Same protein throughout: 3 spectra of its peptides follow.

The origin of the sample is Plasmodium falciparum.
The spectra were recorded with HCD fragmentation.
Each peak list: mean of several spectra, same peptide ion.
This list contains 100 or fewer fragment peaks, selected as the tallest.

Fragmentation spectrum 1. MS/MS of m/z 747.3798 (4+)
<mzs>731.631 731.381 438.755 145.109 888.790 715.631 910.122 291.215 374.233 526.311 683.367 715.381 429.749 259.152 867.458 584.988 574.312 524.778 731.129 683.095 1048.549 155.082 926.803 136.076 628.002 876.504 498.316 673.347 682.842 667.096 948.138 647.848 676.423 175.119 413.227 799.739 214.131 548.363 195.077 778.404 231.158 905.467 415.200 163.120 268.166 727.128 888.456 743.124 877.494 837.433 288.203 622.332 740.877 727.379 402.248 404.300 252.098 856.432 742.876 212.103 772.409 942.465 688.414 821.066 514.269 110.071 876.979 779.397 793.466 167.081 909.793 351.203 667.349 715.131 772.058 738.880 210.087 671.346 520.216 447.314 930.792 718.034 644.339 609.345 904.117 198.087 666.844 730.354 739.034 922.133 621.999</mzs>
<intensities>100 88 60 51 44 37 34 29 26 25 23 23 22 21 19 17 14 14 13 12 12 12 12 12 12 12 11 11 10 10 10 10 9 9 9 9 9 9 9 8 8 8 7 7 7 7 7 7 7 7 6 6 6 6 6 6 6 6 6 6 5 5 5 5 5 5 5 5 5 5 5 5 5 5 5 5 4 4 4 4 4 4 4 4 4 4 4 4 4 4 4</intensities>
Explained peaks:
175.119: y_1 +R
447.314: y_2 +K(itraq4)
548.363: y_3 +T
676.423: y_4 +Q
374.233: y_5++ +A
876.504: y_6 +E
438.755: y_6++
1048.549: y_8 +GD
524.778: y_8++
574.312: y_9++ +V
647.848: y_10++ +F
683.367: y_11++ +A
740.877: y_12++ +D
876.979: y_13++ +K(itraq4)
584.988: y_13+++
628.002: y_14+++ +E
739.034: y_17+++ +GM(ox)E
772.058: y_18+++ +V
821.066: y_19+++ +M(ox)
910.122: y_22+++ +PGI
682.842: y_22++++
259.152: b_1 +(itraq4)-N
413.227: b_3 +PG
526.311: b_4 +I
673.347: b_5 +M(ox)
772.409: b_6 +V
429.749: y_6-H2O++
609.345: b_5-CH4SO
231.158: a_1
498.316: a_4
731.381: parent-CH4SO++++
742.876: parent-H2O++++
743.124: parent-NH3++++
268.166: PGI internal
415.200: PGIM(ox) internal
514.269: PGIM(ox)V internal
145.109: cleaved tag
683.095: y_22++++ 13C
731.631: parent-CH4SO++++ 13C
877.494: y_13++ 13C
Proposed sequence: (itraq4)-NPGIM(ox)VGM(ox)EEK(itraq4)DAFVGDEAQTK(itraq4)R (prob. 99%)

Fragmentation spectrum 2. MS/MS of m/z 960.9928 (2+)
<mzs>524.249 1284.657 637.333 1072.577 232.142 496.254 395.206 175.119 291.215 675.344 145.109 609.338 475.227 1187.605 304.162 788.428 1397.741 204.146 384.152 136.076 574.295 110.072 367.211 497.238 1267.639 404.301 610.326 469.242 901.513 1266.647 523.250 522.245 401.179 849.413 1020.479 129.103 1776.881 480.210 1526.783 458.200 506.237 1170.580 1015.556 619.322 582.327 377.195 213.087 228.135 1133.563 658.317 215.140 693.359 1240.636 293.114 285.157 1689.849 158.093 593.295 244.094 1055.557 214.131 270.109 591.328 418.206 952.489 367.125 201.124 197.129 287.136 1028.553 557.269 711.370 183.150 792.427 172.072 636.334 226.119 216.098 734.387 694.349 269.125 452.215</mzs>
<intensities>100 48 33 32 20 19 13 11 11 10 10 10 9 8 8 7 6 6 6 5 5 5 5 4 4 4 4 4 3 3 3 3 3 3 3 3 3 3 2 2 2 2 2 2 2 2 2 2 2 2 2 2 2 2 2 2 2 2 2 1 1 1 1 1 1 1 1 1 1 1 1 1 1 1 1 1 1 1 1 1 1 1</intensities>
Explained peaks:
175.119: y_1 +R
304.162: y_2 +E
418.206: y_3 +N
475.227: y_4 +G
574.295: y_5 +V
675.344: y_6 +T
788.428: y_7 +I
901.513: y_8 +I
1015.556: y_9 +N
1072.577: y_10 +G
1187.605: y_11 +D
1284.657: y_12 +P
1397.741: y_13 +L
1526.783: y_14 +E
1689.849: y_15 +Y
232.142: b_1 +(itraq4)-S
395.206: b_2 +Y
524.249: b_3 +E
637.333: b_4 +L
734.387: b_5 +P
849.413: b_6 +D
1020.479: b_8 +GN
1133.563: b_9 +I
158.093: y_1-NH3
287.136: y_2-NH3
401.179: y_3-NH3
458.200: y_4-NH3
557.269: y_5-NH3
658.317: y_6-NH3
1055.557: y_10-NH3
1170.580: y_11-NH3
1266.647: y_12-H2O
1267.639: y_12-NH3
377.195: b_2-H2O
506.237: b_3-H2O
619.322: b_4-H2O
204.146: a_1
367.211: a_2
496.254: a_3
609.338: a_4
952.489: parent-NH3++
172.072: GN internal
197.129: IT-H2O internal
201.124: TV internal
213.087: PD internal
215.140: IT internal
216.098: NE-CO internal
228.135: NI internal
244.094: NE internal
270.109: PDG internal
285.157: GNI internal
293.114: YE internal
384.152: PDGN internal
497.238: PDGNI internal
610.326: PDGNII internal
136.076: immonium Y
145.109: cleaved tag
Proposed sequence: (itraq4)-SYELPDGNIITVGNER (prob. 99%)

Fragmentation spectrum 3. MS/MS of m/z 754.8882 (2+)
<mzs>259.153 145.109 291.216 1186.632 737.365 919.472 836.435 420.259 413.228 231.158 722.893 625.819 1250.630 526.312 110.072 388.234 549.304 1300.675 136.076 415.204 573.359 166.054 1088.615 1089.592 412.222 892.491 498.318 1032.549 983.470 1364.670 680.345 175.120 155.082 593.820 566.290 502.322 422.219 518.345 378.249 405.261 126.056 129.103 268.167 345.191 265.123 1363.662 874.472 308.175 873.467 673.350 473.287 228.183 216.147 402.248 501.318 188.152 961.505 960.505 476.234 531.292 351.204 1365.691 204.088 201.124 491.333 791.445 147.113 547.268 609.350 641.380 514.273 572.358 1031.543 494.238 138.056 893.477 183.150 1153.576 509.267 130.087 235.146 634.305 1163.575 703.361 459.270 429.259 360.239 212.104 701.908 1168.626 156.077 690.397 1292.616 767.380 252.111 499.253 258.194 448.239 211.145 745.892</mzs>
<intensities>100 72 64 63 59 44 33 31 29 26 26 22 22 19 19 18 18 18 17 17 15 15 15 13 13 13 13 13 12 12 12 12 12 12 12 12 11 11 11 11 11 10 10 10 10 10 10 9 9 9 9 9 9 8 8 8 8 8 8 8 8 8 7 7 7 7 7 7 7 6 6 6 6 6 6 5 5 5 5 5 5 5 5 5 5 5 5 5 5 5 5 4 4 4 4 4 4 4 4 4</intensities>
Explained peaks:
291.216: y_1 +K(itraq4)
420.259: y_2 +E
549.304: y_3 +E
680.345: y_4 +M
737.365: y_5 +G
836.435: y_6 +V
983.470: y_7 +M(ox)
1153.576: y_9 +GI
1250.630: y_10 +P
625.819: y_10++
259.153: b_1 +(itraq4)-N
413.228: b_3 +PG
526.312: b_4 +I
673.350: b_5 +M(ox)
402.248: y_2-H2O
531.292: y_3-H2O
919.472: y_7-CH4SO
1032.549: y_8-CH4SO
1089.592: y_9-CH4SO
1186.632: y_10-CH4SO
593.820: y_10-CH4SO++
609.350: b_5-CH4SO
231.158: a_1
498.318: a_4
722.893: parent-CH4SO++
745.892: parent-H2O++
268.167: PGI internal
415.204: PGIM(ox) internal
514.273: PGIM(ox)V internal
145.109: cleaved tag
Proposed sequence: (itraq4)-NPGIM(ox)VGMEEK(itraq4) (prob. 99%)

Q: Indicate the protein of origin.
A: Actin-1 (ACT1, Q8I4X0).

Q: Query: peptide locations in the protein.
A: NPGIMVGMEEK (41-51), NPGIMVGMEEKDAFVGDEAQTKR (41-63), SYELPDGNIITVGNER (240-255).

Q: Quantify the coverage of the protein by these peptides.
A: 39 of 376 residues; coverage 10%.